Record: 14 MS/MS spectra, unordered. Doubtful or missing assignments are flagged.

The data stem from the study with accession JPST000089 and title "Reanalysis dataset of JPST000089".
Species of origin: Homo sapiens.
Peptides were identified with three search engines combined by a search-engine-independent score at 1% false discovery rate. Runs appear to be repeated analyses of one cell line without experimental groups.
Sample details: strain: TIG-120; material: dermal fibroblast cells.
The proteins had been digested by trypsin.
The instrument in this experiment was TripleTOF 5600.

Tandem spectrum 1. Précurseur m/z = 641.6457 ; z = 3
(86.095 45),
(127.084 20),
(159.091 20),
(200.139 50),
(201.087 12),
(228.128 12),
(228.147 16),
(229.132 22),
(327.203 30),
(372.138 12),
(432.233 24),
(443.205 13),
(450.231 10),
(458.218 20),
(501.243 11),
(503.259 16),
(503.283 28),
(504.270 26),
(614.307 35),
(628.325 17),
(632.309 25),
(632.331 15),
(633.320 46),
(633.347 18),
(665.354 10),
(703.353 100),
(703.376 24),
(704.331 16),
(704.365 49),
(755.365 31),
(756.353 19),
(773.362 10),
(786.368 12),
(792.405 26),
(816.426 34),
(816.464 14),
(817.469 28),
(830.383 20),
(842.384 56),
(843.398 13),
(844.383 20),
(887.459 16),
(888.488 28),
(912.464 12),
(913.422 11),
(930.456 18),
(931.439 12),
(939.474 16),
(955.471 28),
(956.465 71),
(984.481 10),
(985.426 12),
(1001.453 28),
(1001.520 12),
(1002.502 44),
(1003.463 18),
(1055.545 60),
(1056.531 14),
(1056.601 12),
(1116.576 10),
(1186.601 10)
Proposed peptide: not identified

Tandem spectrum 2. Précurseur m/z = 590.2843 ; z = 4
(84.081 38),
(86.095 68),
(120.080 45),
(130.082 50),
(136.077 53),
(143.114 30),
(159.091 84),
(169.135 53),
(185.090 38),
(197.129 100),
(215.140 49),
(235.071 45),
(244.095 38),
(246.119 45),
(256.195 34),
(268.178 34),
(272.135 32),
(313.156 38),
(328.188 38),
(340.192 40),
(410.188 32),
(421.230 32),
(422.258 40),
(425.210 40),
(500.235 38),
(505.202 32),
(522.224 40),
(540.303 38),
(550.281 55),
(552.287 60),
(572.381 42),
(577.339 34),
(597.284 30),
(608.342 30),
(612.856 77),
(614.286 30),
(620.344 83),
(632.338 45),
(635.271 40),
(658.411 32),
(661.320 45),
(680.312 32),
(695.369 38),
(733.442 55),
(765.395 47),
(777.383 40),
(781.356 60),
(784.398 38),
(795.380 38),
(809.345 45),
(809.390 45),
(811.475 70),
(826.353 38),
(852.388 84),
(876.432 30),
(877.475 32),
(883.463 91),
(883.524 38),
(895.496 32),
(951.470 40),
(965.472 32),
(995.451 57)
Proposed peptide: none found

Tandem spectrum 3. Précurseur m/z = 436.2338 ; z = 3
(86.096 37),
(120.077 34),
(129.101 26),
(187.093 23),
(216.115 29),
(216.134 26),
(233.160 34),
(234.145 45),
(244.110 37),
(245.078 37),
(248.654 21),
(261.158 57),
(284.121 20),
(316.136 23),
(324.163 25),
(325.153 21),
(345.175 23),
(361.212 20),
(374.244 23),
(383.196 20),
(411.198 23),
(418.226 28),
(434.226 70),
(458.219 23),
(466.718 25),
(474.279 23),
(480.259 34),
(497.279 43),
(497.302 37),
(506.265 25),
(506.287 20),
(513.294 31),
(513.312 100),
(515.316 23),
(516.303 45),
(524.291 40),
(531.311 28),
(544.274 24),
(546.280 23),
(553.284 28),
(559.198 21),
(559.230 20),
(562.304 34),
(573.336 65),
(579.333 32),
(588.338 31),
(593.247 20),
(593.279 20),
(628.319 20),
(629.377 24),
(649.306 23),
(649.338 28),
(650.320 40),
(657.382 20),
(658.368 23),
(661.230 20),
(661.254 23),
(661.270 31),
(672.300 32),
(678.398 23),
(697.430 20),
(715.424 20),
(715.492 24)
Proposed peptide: no peptide assigned

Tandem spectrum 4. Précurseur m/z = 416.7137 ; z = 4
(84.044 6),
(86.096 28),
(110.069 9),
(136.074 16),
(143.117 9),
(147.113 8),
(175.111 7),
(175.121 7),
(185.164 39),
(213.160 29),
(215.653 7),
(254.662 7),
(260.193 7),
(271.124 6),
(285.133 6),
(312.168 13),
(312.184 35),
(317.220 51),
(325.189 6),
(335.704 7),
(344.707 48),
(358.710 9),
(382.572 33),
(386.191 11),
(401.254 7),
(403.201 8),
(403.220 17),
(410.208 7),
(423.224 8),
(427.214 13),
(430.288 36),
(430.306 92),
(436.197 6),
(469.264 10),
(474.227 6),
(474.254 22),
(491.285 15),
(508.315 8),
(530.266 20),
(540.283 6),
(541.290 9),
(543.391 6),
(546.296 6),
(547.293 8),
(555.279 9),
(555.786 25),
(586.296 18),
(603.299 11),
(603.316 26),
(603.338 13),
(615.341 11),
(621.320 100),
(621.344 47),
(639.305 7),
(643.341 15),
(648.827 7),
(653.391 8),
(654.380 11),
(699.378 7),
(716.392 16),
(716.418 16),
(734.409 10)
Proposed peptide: QAAVGQGDFHLLDHR
Estimated confidence: very likely, 85%
Next best: other, long shot, 15%
Chemical formula: C72H110N24O22 | Cleavages seen: 7 of 14 | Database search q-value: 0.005 | Protein match: Protein SCO2 homolog, mitochondrial (SCO2, O43819)
Identified fragments:
312.184 y2
86.096 imm. L/I
427.214 b5
469.264 y7++
110.069 imm. H
555.279 b6
653.391 y5
410.208 b5-NH3
639.305 y11-NH3++
175.121 y1
540.283 y4
84.044 imm. Q-NH3
546.296 y9-H2O++

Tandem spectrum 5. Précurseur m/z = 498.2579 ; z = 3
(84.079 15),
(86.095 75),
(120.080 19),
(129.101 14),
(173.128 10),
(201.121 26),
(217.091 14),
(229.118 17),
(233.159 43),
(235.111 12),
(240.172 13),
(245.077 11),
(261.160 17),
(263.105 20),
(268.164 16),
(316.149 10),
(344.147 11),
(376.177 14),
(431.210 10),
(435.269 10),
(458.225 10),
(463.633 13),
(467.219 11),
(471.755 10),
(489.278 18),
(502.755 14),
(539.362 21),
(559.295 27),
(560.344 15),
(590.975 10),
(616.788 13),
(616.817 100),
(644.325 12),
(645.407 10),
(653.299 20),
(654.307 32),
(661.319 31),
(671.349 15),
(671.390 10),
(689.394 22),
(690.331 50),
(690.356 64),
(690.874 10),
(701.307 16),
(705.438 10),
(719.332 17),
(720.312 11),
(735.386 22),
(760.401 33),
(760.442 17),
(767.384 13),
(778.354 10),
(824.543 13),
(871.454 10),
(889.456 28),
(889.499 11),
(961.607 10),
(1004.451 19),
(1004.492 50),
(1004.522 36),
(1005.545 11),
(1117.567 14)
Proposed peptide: VYIIQAC(cam)RGEQR
Estimated confidence: long shot, 25%
Next best: ASQGSQALKSSQGSR via the M+1 peak, long shot, 5%; other, likely, 70%
Identified fragments for the leading candidate:
86.095 imm. L/I
1004.522 b8
559.295 y9++
1004.451 y8
1117.567 y9
502.755 b8++
671.390 b6-NH3

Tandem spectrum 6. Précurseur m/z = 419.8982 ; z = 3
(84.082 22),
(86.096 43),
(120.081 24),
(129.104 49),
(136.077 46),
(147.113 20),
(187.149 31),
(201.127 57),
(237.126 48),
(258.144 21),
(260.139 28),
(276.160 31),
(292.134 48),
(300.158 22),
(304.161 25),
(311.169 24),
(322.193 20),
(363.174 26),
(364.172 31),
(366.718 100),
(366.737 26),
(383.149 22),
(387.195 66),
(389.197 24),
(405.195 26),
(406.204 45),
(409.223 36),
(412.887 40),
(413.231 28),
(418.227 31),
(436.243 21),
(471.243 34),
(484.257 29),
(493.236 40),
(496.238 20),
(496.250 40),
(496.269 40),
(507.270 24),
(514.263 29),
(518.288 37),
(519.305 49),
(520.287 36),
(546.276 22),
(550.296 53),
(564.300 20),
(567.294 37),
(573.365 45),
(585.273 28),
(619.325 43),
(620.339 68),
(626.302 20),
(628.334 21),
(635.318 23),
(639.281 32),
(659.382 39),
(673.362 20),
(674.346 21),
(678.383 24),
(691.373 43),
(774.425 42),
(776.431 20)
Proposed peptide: no reliable match

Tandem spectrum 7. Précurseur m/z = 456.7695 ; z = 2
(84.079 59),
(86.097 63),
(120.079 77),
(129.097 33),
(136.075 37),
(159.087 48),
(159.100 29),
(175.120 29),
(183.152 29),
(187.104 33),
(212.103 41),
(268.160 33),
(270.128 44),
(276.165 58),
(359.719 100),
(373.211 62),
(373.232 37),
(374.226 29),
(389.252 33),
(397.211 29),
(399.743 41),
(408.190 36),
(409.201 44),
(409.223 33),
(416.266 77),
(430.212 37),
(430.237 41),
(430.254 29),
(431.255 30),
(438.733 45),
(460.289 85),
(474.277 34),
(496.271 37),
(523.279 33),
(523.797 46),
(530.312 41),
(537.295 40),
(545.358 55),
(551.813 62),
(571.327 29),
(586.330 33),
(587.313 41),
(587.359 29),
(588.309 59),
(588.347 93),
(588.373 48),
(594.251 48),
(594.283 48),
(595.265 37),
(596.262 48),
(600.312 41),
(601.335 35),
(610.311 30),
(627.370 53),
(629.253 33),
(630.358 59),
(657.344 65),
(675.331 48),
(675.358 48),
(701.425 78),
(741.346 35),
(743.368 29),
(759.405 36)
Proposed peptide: GGPLQALTR
Estimated confidence: near certain, 98%
Chemical formula: C39H69N13O12 | Cleavages seen: 7 of 8 | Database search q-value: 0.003 | Protein match: Lamina-associated polypeptide 2, isoforms beta/gamma (TMPO, P42167)
Identified fragments:
588.347 y5
460.289 y4
701.425 y6
86.097 imm. L/I
276.165 y2
212.103 b3
399.743 y7++
389.252 y3
571.327 y5-NH3
175.120 y1

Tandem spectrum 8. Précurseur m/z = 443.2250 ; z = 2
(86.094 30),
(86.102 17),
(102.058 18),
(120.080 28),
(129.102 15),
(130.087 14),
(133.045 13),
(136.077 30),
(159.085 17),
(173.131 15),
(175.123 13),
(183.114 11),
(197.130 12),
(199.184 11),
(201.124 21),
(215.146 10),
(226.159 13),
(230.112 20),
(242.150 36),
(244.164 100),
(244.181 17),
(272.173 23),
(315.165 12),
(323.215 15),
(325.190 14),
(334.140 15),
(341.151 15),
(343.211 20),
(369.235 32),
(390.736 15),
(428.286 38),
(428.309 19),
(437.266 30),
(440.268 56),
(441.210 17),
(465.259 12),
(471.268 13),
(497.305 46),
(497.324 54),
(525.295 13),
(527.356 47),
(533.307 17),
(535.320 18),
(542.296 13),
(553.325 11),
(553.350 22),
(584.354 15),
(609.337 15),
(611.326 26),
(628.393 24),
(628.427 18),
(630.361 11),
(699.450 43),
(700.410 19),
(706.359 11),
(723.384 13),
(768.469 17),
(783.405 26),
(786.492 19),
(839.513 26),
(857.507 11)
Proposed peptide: none found

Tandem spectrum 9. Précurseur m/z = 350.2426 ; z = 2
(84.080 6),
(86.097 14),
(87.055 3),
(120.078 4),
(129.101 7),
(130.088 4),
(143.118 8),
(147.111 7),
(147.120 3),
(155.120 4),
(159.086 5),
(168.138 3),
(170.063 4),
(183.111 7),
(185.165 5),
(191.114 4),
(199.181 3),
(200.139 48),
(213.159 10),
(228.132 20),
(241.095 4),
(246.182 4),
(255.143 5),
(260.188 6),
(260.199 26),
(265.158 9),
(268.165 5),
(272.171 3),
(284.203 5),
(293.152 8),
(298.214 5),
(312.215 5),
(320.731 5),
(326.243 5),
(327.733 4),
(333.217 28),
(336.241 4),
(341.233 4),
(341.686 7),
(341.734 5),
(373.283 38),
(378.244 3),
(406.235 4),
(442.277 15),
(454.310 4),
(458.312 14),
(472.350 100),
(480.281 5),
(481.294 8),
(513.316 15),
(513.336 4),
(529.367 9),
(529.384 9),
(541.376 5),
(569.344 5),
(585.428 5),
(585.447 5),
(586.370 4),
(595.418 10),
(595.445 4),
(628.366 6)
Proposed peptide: VAGLVLK
Estimated confidence: toss-up, 55%
Next best: other, toss-up, 45%
Identified fragments:
472.350 y4
200.139 a3
260.199 y2
228.132 b3
86.097 imm. L/I
213.159 int LV
529.367 y5
143.118 a2
147.111 y1
129.101 y1-H2O
84.080 imm. K-NH3
185.165 int LV-CO
341.734 precursor-NH3++
326.243 int LVL
130.088 y1-NH3
341.233 precursor-H2O++

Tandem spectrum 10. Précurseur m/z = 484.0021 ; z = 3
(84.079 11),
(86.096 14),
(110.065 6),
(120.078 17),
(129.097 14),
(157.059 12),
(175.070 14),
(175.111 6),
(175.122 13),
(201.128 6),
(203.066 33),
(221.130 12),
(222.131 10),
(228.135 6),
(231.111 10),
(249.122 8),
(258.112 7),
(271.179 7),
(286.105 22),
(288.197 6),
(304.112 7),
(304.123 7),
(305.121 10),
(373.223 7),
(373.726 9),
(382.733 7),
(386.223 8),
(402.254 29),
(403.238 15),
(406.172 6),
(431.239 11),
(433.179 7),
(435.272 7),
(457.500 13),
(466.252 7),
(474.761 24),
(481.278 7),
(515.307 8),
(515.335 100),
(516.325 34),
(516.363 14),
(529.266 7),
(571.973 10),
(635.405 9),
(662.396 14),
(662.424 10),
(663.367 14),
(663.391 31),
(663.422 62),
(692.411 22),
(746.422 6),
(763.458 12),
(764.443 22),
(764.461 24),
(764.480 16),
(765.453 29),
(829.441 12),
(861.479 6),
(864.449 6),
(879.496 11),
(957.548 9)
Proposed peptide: none found

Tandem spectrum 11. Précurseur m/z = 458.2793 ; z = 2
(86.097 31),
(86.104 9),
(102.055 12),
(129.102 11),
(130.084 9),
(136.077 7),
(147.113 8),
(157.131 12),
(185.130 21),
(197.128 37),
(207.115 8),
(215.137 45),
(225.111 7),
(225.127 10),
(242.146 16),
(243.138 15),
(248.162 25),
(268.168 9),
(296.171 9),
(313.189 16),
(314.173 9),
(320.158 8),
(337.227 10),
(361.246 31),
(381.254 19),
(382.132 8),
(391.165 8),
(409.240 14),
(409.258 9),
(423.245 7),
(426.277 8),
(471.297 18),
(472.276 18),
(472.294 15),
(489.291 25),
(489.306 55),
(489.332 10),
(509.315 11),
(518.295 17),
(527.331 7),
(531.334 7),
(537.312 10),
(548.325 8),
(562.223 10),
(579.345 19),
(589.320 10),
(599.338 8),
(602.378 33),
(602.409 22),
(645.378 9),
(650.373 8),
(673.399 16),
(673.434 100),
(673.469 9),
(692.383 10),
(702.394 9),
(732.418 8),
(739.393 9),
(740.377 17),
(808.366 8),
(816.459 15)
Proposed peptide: ELALQITK
Estimated confidence: very likely, 90%
Next best: ELALQTLK, long shot, 5%
Chemical formula: C41H74N10O13 | Cleavages seen: 6 of 7 | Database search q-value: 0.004 | Protein match: Probable ATP-dependent RNA helicase DDX46 (DDX46, Q7L014)
Identified fragments for the leading candidate:
673.434 y6
489.306 y4
215.137 a2
602.378 y5
361.246 y3
86.097 imm. L/I
248.162 y2
185.130 int LA
472.276 y4-NH3
471.297 y4-H2O
313.189 int ALQ
243.138 b2
409.240 b4-H2O
102.055 a1
157.131 int LA-CO
129.102 y1-H2O
225.127 b2-H2O
537.312 b5-H2O
314.173 b3
130.084 y1-NH3
426.277 int LALQ
147.113 y1

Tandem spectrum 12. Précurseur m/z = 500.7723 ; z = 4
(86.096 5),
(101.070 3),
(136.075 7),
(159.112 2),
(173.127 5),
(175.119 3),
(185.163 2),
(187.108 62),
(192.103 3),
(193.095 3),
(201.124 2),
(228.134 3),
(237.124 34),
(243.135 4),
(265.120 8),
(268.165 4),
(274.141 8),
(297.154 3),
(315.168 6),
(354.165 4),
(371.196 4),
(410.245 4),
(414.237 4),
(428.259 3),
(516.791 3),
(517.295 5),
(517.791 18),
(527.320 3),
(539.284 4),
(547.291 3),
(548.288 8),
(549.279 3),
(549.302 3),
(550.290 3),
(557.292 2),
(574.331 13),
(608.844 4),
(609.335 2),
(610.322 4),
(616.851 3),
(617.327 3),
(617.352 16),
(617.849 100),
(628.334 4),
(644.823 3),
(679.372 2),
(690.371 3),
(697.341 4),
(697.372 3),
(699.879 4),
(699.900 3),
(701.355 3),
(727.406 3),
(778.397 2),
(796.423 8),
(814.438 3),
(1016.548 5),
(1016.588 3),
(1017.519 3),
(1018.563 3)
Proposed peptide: none found

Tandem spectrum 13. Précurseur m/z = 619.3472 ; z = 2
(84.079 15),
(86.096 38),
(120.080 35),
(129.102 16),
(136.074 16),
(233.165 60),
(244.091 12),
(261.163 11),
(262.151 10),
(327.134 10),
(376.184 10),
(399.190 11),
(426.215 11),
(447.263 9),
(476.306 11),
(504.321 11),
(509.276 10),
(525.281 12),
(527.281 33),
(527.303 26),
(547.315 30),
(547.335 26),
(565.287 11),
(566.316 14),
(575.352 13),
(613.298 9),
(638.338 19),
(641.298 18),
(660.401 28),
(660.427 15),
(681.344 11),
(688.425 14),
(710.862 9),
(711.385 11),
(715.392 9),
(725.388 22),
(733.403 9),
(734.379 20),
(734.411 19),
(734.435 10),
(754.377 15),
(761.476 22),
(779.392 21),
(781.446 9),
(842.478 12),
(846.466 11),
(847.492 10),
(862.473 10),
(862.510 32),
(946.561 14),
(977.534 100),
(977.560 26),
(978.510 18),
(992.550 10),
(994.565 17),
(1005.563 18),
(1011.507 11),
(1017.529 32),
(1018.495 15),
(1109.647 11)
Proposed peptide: FIDTTLAITSR
Estimated confidence: very likely, 95%
Chemical formula: C55H92N14O18 | Cleavages seen: 6 of 10 | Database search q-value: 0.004 | Protein match: Mitochondrial import inner membrane translocase subunit Tim8 B (TIMM8B, Q9Y5J9)
Identified fragments:
977.534 y9
233.165 a2
86.096 imm. L/I
120.080 imm. F
862.510 y8
547.315 y5
660.401 y6
761.476 y7
261.163 b2
376.184 b3
262.151 y2

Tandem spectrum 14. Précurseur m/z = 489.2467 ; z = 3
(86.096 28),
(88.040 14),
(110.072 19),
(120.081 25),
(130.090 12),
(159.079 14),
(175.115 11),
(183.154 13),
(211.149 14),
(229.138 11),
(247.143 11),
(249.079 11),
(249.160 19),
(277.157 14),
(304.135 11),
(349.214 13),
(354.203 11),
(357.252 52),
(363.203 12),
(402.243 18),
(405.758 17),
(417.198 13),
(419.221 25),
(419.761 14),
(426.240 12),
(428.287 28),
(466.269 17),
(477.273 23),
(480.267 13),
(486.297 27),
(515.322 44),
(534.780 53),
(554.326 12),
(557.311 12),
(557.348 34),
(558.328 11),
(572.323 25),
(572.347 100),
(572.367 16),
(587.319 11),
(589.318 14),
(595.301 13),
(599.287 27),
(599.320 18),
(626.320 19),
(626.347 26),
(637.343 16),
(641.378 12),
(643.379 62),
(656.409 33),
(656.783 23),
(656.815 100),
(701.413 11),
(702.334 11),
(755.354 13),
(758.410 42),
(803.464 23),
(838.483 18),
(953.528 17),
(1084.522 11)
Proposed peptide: unassigned